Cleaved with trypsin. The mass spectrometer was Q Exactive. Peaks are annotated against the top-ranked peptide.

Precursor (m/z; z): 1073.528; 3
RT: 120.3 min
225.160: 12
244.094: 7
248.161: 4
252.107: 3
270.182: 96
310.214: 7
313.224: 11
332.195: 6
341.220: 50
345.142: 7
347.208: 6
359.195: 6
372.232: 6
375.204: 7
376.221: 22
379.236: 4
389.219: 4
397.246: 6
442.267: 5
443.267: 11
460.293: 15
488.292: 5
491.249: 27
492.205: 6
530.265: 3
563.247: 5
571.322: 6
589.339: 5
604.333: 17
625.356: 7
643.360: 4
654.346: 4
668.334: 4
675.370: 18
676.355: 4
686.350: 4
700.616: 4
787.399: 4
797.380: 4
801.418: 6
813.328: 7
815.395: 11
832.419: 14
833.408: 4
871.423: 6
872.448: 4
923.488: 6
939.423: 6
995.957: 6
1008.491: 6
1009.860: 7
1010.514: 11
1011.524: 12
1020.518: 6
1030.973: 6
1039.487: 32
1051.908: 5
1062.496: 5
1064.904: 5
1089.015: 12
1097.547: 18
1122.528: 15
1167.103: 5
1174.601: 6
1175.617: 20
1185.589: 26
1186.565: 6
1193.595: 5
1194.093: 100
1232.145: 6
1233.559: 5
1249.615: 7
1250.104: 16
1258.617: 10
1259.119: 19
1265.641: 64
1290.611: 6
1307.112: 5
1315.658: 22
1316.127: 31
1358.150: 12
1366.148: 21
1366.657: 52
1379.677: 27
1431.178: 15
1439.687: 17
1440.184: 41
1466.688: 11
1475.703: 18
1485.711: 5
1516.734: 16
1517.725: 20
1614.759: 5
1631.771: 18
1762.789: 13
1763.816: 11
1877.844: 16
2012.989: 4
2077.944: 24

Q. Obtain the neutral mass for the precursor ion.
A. 3217.562 Da, found by subtracting 1.00728 from the m/z and multiplying the difference by 3.

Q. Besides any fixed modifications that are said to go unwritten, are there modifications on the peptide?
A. No.

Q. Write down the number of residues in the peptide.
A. Number of residues: 30.

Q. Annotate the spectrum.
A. y2 +TK at 248.161, y3 +Q at 376.221, y4 +D at 491.249, y5 +L at 604.333, y6 +A at 675.370, y8 +TF at 923.488, y9 +S at 1010.514, y10 +S at 1097.547, y12 +PA at 1265.641, y13 +N at 1379.677, y14 +H at 1516.734, y22 2+ at 1193.595, y25 2+ +TDE at 1366.148, y26 2+ +F at 1439.687, b3 +GVL at 270.182, b4 +A at 341.220, b5 +F at 488.292, b6 +T at 589.339, b8 +DE at 833.408, y3-NH3 at 359.195, y23-NH3 2+ at 1249.615, y24-NH3 2+ at 1307.112, y26-NH3 2+ at 1431.178, y27-NH3 2+ at 1466.688, b6-H2O at 571.322, b7-H2O at 686.350, b8-H2O at 815.395, a4 at 313.224, a5 at 460.293, int(PLV) at 310.214, int(DQT) at 345.142, int(PLVS) at 397.246, int(PLVSID) at 625.356, y9 iso1 at 1011.524, y25 2+ iso1 at 1366.657, y26 2+ iso1 at 1440.184, y14 iso1 at 1517.725

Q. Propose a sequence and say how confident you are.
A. GVLAFTDEPLVSIDMNHNPASSTFALDQTK (confidence 99%)

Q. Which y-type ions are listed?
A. y2, y3, y4, y5, y6, y8, y9, y10, y12, y13, y14, y22, y25 and y26.